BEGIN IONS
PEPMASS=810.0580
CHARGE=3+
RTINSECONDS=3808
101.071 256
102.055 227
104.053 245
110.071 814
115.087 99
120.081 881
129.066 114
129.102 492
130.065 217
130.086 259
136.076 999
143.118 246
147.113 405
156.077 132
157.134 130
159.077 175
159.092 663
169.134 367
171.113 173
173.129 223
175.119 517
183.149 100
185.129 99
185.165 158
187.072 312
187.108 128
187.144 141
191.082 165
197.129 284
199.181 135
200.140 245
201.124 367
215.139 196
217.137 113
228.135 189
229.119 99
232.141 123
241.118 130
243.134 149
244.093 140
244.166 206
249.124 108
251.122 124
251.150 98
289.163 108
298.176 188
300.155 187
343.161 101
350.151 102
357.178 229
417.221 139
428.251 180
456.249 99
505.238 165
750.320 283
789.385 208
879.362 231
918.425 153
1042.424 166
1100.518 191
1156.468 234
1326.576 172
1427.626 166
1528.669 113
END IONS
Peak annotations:
ion	m/z
y1 +R	175.119
y2 +N	289.163
y4 +SE	505.238
y6 +NM	750.320
y7 +E	879.362
y8 +Y	1042.424
y9 +N	1156.468
y11 +GL	1326.576
y12 +T	1427.626
y13 +T	1528.669
b2 +GE	187.072
b3 +L	300.155
b4 +G	357.178
b5 +V	456.249
a2	159.077
a5	428.251
internal-PVT	298.176
Imm-E	102.055
Imm-M	104.053
Imm-F	120.081
Imm-Y	136.076
Call: GELGVPVTFTTGLNYENMSENR - confident
Modifications: none
Molecular formula: C104H162N28O37S
Theoretical neutral mass: 2427.1376 Da
Share of listed intensity explained: 40%
Backbone bonds with an ion: 14 of 21

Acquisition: Digestion was done with trypsin. MS/MS fragmentation: HCD.